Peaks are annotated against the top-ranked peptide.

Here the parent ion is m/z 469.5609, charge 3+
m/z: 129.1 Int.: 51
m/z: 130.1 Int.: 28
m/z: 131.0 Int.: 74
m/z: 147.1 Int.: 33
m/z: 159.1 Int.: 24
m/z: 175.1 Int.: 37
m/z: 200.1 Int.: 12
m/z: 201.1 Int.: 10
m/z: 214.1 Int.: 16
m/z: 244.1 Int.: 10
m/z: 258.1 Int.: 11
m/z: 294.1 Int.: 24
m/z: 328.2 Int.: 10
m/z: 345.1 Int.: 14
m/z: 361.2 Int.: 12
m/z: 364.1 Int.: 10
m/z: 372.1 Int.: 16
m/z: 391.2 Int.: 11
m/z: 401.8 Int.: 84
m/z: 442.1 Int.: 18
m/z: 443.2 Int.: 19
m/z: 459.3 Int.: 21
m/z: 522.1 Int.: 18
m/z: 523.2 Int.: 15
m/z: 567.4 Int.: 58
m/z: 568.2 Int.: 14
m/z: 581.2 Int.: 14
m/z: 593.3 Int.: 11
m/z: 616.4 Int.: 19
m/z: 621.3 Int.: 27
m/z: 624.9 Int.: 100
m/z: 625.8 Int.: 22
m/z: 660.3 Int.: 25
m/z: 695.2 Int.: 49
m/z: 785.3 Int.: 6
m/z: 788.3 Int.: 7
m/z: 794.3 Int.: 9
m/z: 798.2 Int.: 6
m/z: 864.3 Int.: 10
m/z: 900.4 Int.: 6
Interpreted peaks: 175.1 [y1], 345.1 [y3], 442.1 [y4], 401.8 [y7²⁺], 459.3 [y8²⁺], 567.4 [y10²⁺], 624.9 [y11²⁺], 660.3 [y12²⁺], 159.1 [b2], 361.2 [b4], 785.3 [y7-NH3], 900.4 [y8-NH3], 294.1 [b6-H2O²⁺], 131.0 [a2], 328.2 [y6²⁺ or y3-NH3]
Peptide candidates:
1. SADSEDFRGPGLR, 99%
Modified residues: none; Molecular formula: C58H91N19O22; Calculated monoisotopic mass: 1405.6586 Da; Intensity explained: 53%; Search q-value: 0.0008; Taxon: Xenopus laevis

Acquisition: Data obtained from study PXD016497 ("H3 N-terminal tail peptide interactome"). Taxonomy: Xenopus laevis. Sample details: material: egg extract; extract: biotinylated H3.3 N-terminal tail peptide pull-down, streptavidin beads. Proteolysis was carried out with trypsin. Recorded with HCD fragmentation (instrument: Orbitrap Fusion). The fragment scans are low resolution (about ±0.5 m/z).